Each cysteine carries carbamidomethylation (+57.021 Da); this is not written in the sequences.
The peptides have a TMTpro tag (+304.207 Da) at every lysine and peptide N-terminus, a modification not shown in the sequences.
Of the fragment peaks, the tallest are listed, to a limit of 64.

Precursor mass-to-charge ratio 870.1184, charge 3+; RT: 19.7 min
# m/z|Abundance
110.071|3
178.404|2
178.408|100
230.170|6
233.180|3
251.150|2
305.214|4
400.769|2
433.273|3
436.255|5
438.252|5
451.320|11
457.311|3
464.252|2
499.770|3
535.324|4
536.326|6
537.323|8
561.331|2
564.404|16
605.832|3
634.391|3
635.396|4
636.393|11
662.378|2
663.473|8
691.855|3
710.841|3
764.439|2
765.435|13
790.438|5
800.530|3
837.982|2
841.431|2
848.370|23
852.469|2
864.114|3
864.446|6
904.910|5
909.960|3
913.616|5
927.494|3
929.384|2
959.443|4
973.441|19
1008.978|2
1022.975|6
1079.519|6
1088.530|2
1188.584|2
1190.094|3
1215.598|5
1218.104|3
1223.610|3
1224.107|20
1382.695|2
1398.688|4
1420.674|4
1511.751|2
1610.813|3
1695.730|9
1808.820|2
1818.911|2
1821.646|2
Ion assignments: y1 +K (451.320), y2 +L (564.404), y3 +V (663.473), y4 +H (800.530), y4^2 (400.769), y5 +I (913.616), y5^2 (457.311), y9 (1382.695), y9^2 (691.855), y10 +E (1511.751), y11 +V (1610.813), y12^2 +A (841.431), y13 +H (1818.911), y13^2 (909.960), b1 +Q (433.273), b2 +Q (561.331), b3 +T (662.378), b4 +Q (790.438), b5 +H (927.494), b5^2 (464.252), b6^2 +A (499.770), b10 (1420.674), b10^2 (710.841), b12 +CD (1695.730), b12^2 (848.370), b13 +I (1808.820), b13^2 (904.910), b14^2 +H (973.441), b15^2 +V (1022.975), b16^2 +L (1079.519), prec-18^3 (864.114), prec-17^3 (864.446), internal IH (251.150), imm. H (110.071), tag ion (305.214)
Potential peptides: {"QQTQHAVEGDCDIHVLK and a sodium ion in place of a proton (+21.982 Da), position not fixed by the fragments": 0.90}
Protein match: Alpha-2-HS-glycoprotein (AHSG, P12763); Location: 104-120; Taxon: Bos taurus

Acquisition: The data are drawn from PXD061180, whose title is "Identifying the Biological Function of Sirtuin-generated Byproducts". organism=Homo sapiens. Sample conditions: strain: HCT116; material: cell lysate; extract: soluble fraction after 48-58 °C heat gradient; multiplexed treatments: water control, O-acetyl-ADP-ribose, ADP-ribose, nicotinamide, NAD, AMP (1 mM each). Protease: trypsin. Measured on Orbitrap Fusion Lumos (HCD).